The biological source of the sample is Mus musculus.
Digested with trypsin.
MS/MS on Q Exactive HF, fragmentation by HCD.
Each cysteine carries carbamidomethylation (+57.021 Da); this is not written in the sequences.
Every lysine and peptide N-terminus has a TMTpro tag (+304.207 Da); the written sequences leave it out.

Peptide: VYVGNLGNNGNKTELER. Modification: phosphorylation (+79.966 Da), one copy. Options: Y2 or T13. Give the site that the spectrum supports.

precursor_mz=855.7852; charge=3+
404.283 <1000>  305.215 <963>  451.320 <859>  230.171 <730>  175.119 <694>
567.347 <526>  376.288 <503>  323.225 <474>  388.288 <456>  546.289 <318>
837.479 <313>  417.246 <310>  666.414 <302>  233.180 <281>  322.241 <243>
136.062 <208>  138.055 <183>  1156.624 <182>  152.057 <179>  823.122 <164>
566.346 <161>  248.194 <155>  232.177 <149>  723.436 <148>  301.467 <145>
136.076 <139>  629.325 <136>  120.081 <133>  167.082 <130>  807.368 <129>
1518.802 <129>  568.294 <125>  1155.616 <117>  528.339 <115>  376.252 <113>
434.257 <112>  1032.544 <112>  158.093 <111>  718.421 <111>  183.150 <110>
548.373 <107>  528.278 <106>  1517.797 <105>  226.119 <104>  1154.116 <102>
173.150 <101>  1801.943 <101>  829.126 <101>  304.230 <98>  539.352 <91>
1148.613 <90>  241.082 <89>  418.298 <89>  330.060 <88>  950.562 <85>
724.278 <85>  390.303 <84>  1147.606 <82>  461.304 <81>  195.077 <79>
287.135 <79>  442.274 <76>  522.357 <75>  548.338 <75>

Take b2 at 567.347, b3 at 666.414 and b5 at 837.479: this evidence fits T13 and not Y2. T13 bears the modification, and the peptide is VYVGNLGNNGNKT(+79.97)ELER.

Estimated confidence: 99%
Peaks accounted for: 136.076 imm Y; 158.093 y1-NH3; 175.119 y1; 287.135 y2-NH3; 305.215 cleaved tag; 376.288 a1; 404.283 b1; 417.246 y3; 528.278 y4-H2O; 539.352 a2; 546.289 y4; 567.347 b2; 629.325 y5-H3PO4; 666.414 b3; 718.421 internal NGNK; 723.436 b4; 823.122 prec-H3PO4^3+; 837.479 b5; 950.562 b6; 1032.544 y16-H3PO4^2+; 1517.797 y11-H3PO4; 1518.802 y11-H3PO4 iso1; 1801.943 y14-H3PO4